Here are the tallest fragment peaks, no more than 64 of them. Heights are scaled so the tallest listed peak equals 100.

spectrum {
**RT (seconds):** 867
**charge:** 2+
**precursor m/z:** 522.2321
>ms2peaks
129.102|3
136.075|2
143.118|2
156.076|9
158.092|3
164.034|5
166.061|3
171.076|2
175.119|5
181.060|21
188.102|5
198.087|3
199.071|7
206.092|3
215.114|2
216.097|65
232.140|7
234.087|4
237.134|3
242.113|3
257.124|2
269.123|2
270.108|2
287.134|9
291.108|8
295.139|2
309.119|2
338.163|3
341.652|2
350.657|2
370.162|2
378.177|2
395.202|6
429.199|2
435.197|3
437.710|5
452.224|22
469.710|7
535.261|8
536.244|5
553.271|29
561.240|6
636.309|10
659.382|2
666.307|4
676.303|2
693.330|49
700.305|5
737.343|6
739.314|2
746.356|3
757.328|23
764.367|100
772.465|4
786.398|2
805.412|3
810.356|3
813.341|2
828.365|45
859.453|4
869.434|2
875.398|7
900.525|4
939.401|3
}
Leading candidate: SQAGM(+15.99)TGYGR
Est. probability: 0.99
Mods: oxidation on M5
Intensity explained: 77%
Bonds covered: 8 of 9
Protein: Transgelin (TAGLN, Q01995)
Position in protein: 186-195
Taxon: Homo sapiens
Measured neutral mass: 1042.450 Da
Stretches of unproven order: S1-Q2
Fragment assignments: 764.367 -> y8-CH4SO, 216.097 -> b2, 693.330 -> y7-CH4SO, 828.365 -> y8, 553.271 -> y5, 757.328 -> y7, 452.224 -> y4, 636.309 -> y6-CH4SO, 287.134 -> b3, 535.261 -> y5-H2O, 232.140 -> y2, 199.071 -> b2-NH3, 469.710 -> y9-H2O++, 395.202 -> y3, 175.119 -> y1, 536.244 -> y5-NH3, 700.305 -> y6, 188.102 -> a2, 198.087 -> b2-H2O, 810.356 -> y8-H2O, 939.401 -> y9-NH3, 158.092 -> y1-NH3, 435.197 -> y4-NH3, 215.114 -> y2-NH3, 378.177 -> y3-NH3, 341.652 -> y6-H2O++, 270.108 -> b3-NH3, 370.162 -> y7-H2O++, 350.657 -> y6++, 136.075 -> imm(Y), 257.124 -> QAG internal, 739.314 -> y7-H2O, 269.123 -> b3-H2O

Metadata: Species: Homo sapiens. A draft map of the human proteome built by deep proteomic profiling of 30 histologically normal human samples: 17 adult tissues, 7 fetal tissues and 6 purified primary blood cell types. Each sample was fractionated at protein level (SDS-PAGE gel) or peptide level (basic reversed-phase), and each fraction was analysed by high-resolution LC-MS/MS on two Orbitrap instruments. Sample details: clinical group: histologically normal; time: fetal; material: gut; extract: basic reversed-phase peptide fractionation; method: basic reversed-phase fractionation, LTQ Orbitrap Elite; fraction: 23. These are HCD spectra.